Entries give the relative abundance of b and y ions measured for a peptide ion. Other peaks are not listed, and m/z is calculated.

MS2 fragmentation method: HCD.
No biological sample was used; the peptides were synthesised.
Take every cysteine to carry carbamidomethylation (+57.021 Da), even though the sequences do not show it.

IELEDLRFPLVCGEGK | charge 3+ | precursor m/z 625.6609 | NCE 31
m/z = 147.113 intensity = 30 annotation = y1,
m/z = 204.134 intensity = 150 annotation = y2,
m/z = 243.134 intensity = 340 annotation = b2,
m/z = 333.177 intensity = 20 annotation = y3,
m/z = 356.218 intensity = 20 annotation = b3,
m/z = 390.198 intensity = 70 annotation = y4,
m/z = 430.221 intensity = 10 annotation = y8++,
m/z = 550.229 intensity = 160 annotation = y5,
m/z = 581.805 intensity = 30 annotation = y10++,
m/z = 638.348 intensity = 390 annotation = y11++,
m/z = 649.297 intensity = 80 annotation = y6,
m/z = 695.861 intensity = 150 annotation = y12++,
m/z = 760.382 intensity = 240 annotation = y13++,
m/z = 762.381 intensity = 20 annotation = y7,
m/z = 816.924 intensity = 999 annotation = y14++,
m/z = 859.434 intensity = 80 annotation = y8,
m/z = 881.446 intensity = 519 annotation = y15++,
m/z = 1006.503 intensity = 30 annotation = y9

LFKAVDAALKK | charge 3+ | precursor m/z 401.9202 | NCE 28
m/z = 147.113 intensity = 370 annotation = y1,
m/z = 194.650 intensity = 50 annotation = y3++,
m/z = 230.168 intensity = 190 annotation = y4++,
m/z = 261.160 intensity = 180 annotation = b2,
m/z = 265.687 intensity = 549 annotation = y5++,
m/z = 275.208 intensity = 370 annotation = y2,
m/z = 280.184 intensity = 20 annotation = b5++,
m/z = 323.200 intensity = 140 annotation = y6++,
m/z = 337.697 intensity = 150 annotation = b6++,
m/z = 372.734 intensity = 50 annotation = y7++,
m/z = 373.216 intensity = 60 annotation = b7++,
m/z = 388.292 intensity = 410 annotation = y3,
m/z = 389.255 intensity = 30 annotation = b3,
m/z = 408.253 intensity = 190 annotation = y8++,
m/z = 459.329 intensity = 410 annotation = y4,
m/z = 460.292 intensity = 90 annotation = b4,
m/z = 472.300 intensity = 999 annotation = y9++,
m/z = 530.366 intensity = 270 annotation = y5,
m/z = 545.835 intensity = 859 annotation = y10++,
m/z = 559.360 intensity = 60 annotation = b5,
m/z = 645.393 intensity = 270 annotation = y6,
m/z = 674.387 intensity = 130 annotation = b6,
m/z = 744.461 intensity = 170 annotation = y7,
m/z = 815.499 intensity = 490 annotation = y8

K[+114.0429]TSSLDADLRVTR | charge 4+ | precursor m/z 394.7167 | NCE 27
m/z = 175.119 intensity = 60 annotation = y1,
m/z = 277.500 intensity = 10 annotation = y7+++,
m/z = 322.714 intensity = 659 annotation = y5++,
m/z = 344.193 intensity = 30 annotation = b2,
m/z = 380.227 intensity = 70 annotation = y6++,
m/z = 415.746 intensity = 529 annotation = y7++,
m/z = 431.225 intensity = 50 annotation = b3,
m/z = 473.259 intensity = 999 annotation = y8++,
m/z = 518.257 intensity = 140 annotation = b4,
m/z = 529.801 intensity = 350 annotation = y9++,
m/z = 573.317 intensity = 320 annotation = y10++,
m/z = 616.833 intensity = 170 annotation = y11++,
m/z = 631.341 intensity = 20 annotation = b5,
m/z = 667.357 intensity = 20 annotation = y12++

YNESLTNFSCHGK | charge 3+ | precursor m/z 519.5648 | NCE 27
m/z = 147.113 intensity = 110 annotation = y1,
m/z = 204.134 intensity = 140 annotation = y2,
m/z = 278.114 intensity = 629 annotation = b2,
m/z = 294.632 intensity = 60 annotation = y5++,
m/z = 341.193 intensity = 110 annotation = y3,
m/z = 368.166 intensity = 130 annotation = y6++,
m/z = 407.156 intensity = 220 annotation = b3,
m/z = 425.187 intensity = 190 annotation = y7++,
m/z = 475.711 intensity = 509 annotation = y8++,
m/z = 494.188 intensity = 50 annotation = b4,
m/z = 501.224 intensity = 210 annotation = y4,
m/z = 532.253 intensity = 490 annotation = y9++,
m/z = 575.769 intensity = 669 annotation = y10++,
m/z = 588.256 intensity = 609 annotation = y5,
m/z = 640.290 intensity = 999 annotation = y11++,
m/z = 697.312 intensity = 989 annotation = y12++,
m/z = 708.320 intensity = 30 annotation = b6,
m/z = 735.324 intensity = 480 annotation = y6,
m/z = 822.363 intensity = 20 annotation = b7,
m/z = 849.367 intensity = 430 annotation = y7,
m/z = 950.415 intensity = 420 annotation = y8,
m/z = 1063.499 intensity = 80 annotation = y9,
m/z = 1150.531 intensity = 120 annotation = y10

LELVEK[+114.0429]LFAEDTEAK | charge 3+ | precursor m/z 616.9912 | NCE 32
m/z = 147.113 intensity = 110 annotation = y1,
m/z = 218.150 intensity = 200 annotation = y2,
m/z = 243.134 intensity = 999 annotation = b2,
m/z = 347.193 intensity = 70 annotation = y3,
m/z = 356.218 intensity = 310 annotation = b3,
m/z = 382.177 intensity = 20 annotation = y7++,
m/z = 448.240 intensity = 190 annotation = y4,
m/z = 455.286 intensity = 60 annotation = b4,
m/z = 455.711 intensity = 30 annotation = y8++,
m/z = 563.267 intensity = 230 annotation = y5,
m/z = 584.329 intensity = 160 annotation = b5,
m/z = 633.322 intensity = 110 annotation = y10++,
m/z = 692.310 intensity = 390 annotation = y6,
m/z = 697.844 intensity = 100 annotation = y11++,
m/z = 747.378 intensity = 100 annotation = y12++,
m/z = 763.347 intensity = 899 annotation = y7,
m/z = 803.920 intensity = 60 annotation = y13++,
m/z = 826.467 intensity = 80 annotation = b6,
m/z = 910.415 intensity = 849 annotation = y8,
m/z = 939.551 intensity = 220 annotation = b7,
m/z = 1023.499 intensity = 450 annotation = y9,
m/z = 1265.637 intensity = 80 annotation = y10,
m/z = 1394.680 intensity = 80 annotation = y11